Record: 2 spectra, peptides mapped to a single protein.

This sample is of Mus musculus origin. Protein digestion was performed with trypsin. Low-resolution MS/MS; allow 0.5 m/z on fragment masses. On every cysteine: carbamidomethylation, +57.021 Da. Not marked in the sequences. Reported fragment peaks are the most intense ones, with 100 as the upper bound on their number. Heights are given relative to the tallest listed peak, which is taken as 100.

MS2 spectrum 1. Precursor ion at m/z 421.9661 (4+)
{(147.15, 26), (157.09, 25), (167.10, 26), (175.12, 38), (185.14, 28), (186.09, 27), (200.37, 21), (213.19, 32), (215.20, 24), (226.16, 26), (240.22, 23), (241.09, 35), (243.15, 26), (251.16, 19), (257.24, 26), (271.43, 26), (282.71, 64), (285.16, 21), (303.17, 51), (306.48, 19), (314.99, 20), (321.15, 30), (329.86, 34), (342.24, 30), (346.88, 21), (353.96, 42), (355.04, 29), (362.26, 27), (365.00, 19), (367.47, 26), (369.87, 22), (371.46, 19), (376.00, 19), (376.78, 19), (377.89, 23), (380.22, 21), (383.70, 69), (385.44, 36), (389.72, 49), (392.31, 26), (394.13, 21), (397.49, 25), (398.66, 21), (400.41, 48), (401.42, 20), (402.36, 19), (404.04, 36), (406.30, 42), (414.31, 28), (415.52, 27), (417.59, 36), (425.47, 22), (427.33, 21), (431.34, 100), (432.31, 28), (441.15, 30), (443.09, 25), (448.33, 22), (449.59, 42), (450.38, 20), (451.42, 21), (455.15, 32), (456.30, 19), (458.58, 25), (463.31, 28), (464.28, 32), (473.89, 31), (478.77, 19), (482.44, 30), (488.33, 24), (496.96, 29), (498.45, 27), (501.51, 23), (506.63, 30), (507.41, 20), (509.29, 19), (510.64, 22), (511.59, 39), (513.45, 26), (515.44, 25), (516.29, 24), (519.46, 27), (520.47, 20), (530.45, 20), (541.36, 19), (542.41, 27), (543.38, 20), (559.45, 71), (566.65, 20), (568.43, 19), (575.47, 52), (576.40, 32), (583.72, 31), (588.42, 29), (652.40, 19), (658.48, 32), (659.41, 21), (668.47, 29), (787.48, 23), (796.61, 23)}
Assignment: M(ox)EELHNQEVQKRK
Estimated confidence: 99%
Runners-up: none found
Ion assignments:
147.15	y(1)
303.17	y(2)
389.72	y(9)³⁺
406.30	b(3)
417.59	prec-H2O⁴⁺
431.34	y(3)
432.31	y(3) 13C
458.58	y(7)²⁺
515.44	y(8)²⁺
559.45	y(4)
583.72	y(9)²⁺
658.48	y(5)
787.48	y(6)

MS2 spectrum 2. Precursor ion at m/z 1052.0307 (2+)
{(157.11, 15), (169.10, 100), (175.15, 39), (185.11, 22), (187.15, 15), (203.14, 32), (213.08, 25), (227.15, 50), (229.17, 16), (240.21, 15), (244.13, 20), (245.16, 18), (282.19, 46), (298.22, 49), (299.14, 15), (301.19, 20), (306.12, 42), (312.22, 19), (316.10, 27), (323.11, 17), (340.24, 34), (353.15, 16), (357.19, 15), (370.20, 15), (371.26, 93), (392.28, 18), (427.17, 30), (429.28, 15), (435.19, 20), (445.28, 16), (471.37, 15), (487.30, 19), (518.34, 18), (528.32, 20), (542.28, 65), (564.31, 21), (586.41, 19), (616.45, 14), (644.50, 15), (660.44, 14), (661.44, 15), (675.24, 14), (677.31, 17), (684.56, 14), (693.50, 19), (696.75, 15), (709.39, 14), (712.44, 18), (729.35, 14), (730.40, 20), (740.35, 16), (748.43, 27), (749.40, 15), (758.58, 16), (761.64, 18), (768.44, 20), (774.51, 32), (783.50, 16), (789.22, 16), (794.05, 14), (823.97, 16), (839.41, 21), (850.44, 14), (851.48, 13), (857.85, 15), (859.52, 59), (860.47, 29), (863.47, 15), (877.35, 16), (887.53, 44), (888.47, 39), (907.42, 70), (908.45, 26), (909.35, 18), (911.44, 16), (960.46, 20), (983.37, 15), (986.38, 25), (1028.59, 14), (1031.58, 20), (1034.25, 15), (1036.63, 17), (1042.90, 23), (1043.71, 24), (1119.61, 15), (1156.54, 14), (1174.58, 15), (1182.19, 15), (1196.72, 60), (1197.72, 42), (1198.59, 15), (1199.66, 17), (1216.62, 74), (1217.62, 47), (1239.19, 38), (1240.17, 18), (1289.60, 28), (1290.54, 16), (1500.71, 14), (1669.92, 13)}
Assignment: SRLFVGNLPPDITEEEMR
Estimated confidence: 99%
Runners-up: none found
Ion assignments:
157.11	y(1)-H2O
175.15	y(1)
227.15	b(2)-NH3
244.13	b(2)
306.12	y(2)
340.24	b(3)-NH3
357.19	b(3)
435.19	y(3)
487.30	b(4)-NH3
564.31	y(4)
586.41	b(5)-NH3
660.44	b(6)
774.51	b(7)
859.52	a(8)
887.53	b(8)
907.42	y(7)
908.45	y(7) 13C
1119.61	y(9)
1196.72	b(11)
1197.72	b(11) 13C
1216.62	y(10)
1217.62	y(10) 13C
1500.71	y(13)

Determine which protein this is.
Non-POU domain-containing octamer-binding protein (Nono, Q99K48).

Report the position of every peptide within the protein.
SRLFVGNLPPDITEEEMR (76-93), MEELHNQEVQKRK (328-340).

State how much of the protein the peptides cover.
Sequence coverage: 31/473 residues, 7%.